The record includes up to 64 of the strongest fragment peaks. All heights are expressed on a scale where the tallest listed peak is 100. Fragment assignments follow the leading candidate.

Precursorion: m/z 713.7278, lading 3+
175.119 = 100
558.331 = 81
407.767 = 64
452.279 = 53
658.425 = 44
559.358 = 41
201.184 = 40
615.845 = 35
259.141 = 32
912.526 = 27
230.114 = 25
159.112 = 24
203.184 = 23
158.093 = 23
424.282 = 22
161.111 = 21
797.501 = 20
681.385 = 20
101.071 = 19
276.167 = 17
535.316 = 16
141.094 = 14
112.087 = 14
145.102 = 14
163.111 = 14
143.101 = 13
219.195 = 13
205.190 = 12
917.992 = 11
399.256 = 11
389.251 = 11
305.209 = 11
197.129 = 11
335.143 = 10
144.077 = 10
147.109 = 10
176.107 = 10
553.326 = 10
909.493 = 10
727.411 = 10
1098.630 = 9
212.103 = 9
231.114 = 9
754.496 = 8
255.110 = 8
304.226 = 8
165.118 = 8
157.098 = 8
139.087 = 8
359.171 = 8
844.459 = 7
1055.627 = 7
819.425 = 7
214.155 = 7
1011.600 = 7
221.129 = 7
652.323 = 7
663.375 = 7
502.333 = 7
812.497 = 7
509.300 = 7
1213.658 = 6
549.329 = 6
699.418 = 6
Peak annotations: {"y(1)": 175.119, "y(2)": 276.167, "y(3)": 389.251, "y(4)": 502.333, "y(5)": 559.358, "y(6)": 658.425, "y(7)^2": 407.767, "y(10)^2": 558.331, "y(11)^2": 615.845, "y(15)^2": 844.459, "b(1)": 452.279, "b(2)": 553.326, "b(3)": 681.385, "b(5)": 909.493, "b(12)^2": 819.425, "y(1)-NH3": 158.093, "y(2)-NH3": 259.141, "y(7)-NH3": 797.501, "y(7)-NH3^2": 399.256, "y(8)-NH3": 912.526, "y(9)-NH3": 1011.600, "y(10)-NH3": 1098.630, "y(10)-H2O^2": 549.329, "y(11)-NH3": 1213.658, "b(2)-H2O": 535.316, "b(3)-H2O": 663.375, "a(1)": 424.282, "int VG": 157.098, "int TQ-H2O": 212.103, "int TQ": 230.114, "imm. Q": 101.071, "imm. R-NH3": 112.087, "intact tag": 305.209, "int TQ iso1": 231.114}
Suggested sequence: [+304.2054]-FTQLDDSVDRVGLITR
Match confidence: 99%
Chemical formula: C86[13C]7H155N26[15N]O30
Error: -1.1 ppm
Bond coverage: 12 of 15
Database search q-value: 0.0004
Source protein: Nitric oxide synthase-interacting protein (Nosip, A0A8I5ZL30)
Residues: 229-244
Measured neutral mass: 2138.162 Da

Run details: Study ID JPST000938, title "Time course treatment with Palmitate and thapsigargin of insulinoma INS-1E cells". The sample was taken from Rattus rattus. Sample details: material: INS-1E insulinoma cells; strain: INS-1E. The proteins were cleaved with trypsin. Run on LTQ Orbitrap Velos, fragmented with HCD.